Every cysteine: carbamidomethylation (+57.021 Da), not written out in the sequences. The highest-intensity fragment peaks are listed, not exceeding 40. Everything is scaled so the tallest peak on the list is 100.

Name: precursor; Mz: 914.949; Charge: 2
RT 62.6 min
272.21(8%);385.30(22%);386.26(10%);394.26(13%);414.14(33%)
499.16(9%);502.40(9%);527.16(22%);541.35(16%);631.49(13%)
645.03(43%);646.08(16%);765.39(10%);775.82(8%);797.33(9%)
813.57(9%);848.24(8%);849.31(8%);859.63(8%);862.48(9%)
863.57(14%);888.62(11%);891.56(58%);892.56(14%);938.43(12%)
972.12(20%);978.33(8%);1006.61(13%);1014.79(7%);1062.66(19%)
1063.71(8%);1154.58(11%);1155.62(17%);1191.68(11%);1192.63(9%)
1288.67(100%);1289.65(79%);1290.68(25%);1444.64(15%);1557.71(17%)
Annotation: y2 272.21, y3 385.30, b3-H2O 394.26, b4 541.35, y5 631.49, y11++ 645.03, y7 891.56, y7 13C 892.56, b8 938.43, y9 1062.66, y9 13C 1063.71, y10 1191.68, y10 13C 1192.63, y11 1288.67, y11 13C 1289.65, b12 1444.64, b13 1557.71
Call: YTFEPEGNPYFVIPR
Probability: 99%
Bond coverage: 7 of 14; Neutral mass: 1827.883 Da; Stretches of unproven order: Y1-E4, G7-N8, P9-Y10, F11-V12, P14-R15

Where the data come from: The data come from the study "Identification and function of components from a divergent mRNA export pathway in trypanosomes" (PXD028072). The material is from Trypanosoma cruzi Dm28c. Recorded for this sample: strain: Dm28c; genotype: wild type. The sample was digested using trypsin. Acquisition instrument: LTQ Orbitrap XL ETD. The fragment scans are low resolution (about ±0.5 m/z).